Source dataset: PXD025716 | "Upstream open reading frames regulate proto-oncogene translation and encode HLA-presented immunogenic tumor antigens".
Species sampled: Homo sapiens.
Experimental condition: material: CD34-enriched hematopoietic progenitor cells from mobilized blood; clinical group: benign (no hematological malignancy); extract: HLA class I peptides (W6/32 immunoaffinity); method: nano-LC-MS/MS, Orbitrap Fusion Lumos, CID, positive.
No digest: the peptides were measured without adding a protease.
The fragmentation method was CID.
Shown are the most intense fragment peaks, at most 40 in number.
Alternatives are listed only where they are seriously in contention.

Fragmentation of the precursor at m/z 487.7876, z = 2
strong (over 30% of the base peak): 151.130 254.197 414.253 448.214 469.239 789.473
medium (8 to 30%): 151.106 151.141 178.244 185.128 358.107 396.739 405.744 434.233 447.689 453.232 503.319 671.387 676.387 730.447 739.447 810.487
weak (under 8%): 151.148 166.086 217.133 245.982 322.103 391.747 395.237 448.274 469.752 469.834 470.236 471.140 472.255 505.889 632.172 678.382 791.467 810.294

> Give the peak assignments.
185.128 (y2-18), 217.133 (a2), 405.744 (y8-17^2), 414.253 (y8^2), 472.255 (b4), 503.319 (y5), 671.387 (b6), 730.447 (y7)

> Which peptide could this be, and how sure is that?
FPNLAKTAL, high

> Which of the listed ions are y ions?
y5, y7 and y8.

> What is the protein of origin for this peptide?
Protein FAM200C (FAM200C, Q8IZ13), residues 524 to 532.